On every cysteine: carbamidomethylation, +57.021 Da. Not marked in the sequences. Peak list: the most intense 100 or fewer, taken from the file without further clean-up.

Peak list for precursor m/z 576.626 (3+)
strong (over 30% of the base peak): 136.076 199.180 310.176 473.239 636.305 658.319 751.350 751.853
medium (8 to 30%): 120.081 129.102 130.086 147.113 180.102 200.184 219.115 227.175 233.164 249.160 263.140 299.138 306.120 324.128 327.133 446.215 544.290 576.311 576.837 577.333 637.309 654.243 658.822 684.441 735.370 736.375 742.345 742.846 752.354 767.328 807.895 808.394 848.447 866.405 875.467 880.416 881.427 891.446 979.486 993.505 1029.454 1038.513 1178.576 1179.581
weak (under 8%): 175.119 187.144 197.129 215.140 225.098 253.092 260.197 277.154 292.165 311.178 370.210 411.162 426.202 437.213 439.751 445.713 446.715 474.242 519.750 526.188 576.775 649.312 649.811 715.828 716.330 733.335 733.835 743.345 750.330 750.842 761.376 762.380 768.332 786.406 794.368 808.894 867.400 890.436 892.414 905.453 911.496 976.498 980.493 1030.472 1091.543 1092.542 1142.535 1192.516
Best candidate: IIADHSDQLVYYYK (confident)
Molecular formula: C81H118N18O24
Share of listed intensity explained: 68%
Cleavages seen: 12 of 13
Organism: Psylliodes chrysocephalus
Marked peaks:
129.102	y(1)-H2O
130.086	y(1)-NH3
136.076	imm(Y)
147.113	y(1)
199.180	a(2)
200.184	a(2) 13C
225.098	internal-HS
227.175	b(2)
253.092	internal-DH
263.140	internal-VY
292.165	y(2)-H2O
299.138	internal-YY-CO
310.176	y(2)
311.178	y(2) 13C
324.128	internal-ADH
327.133	internal-YY
411.162	internal-ADHS
426.202	internal-VYY
437.213	internal-IADH
473.239	y(3)
474.242	y(3) 13C
636.305	y(4)
637.309	y(4) 13C
649.312	y(10)-H2O^2
649.811	y(10)-NH3^2
658.319	y(10)^2
658.822	y(10)^2 13C
715.828	y(11)^2
716.330	y(11)^2 13C
735.370	y(5)
736.375	y(5) 13C
742.345	y(12)-H2O^2
742.846	y(12)-NH3^2
743.345	y(12)-NH3^2 13C
751.350	y(12)^2
751.853	y(12)^2 13C
752.354	y(12)^2 13C2
807.895	y(13)^2
808.394	y(13)^2 13C
808.894	y(13)^2 13C2
848.447	y(6)
880.416	b(8)
881.427	b(8) 13C
993.505	b(9)
1091.543	y(8)
1092.542	y(8) 13C
1178.576	y(9)
1179.581	y(9) 13C

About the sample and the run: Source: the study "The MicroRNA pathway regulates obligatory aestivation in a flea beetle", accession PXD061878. Source organism: Psylliodes chrysocephalus. The proteins were cleaved with trypsin. The mass spectrometer used was Q Exactive, with HCD as the fragmentation method.